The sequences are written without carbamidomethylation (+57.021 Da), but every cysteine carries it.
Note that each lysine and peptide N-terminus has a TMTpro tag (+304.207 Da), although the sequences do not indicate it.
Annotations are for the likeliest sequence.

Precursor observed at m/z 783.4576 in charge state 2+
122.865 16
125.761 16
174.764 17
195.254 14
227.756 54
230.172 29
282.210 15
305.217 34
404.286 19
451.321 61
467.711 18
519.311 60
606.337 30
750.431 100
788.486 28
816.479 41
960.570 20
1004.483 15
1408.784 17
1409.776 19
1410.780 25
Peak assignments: {"451.321": "y1 +K", "750.431": "y4 +PSD", "960.570": "y6 +PL", "404.286": "b1 +V", "519.311": "b2 +D", "606.337": "b3 +S", "816.479": "b5 +PL", "788.486": "a5", "305.217": "intact tag"}
Leading candidate: VDSPLPSDK
Match probability: 0.99
Alternative assignments: none
Monoisotopic mass: 1564.8958 Da
Bonds covered: 5 of 8
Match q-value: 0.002
Taxon: Homo sapiens
Order taken from the database: P4-L5, P6-D8

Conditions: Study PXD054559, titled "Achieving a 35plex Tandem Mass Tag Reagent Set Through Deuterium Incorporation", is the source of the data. In terms of species, the sample is from Homo sapiens. Sample conditions: material: cells. Proteolysis was carried out with trypsin. Fragment ions were generated by HCD.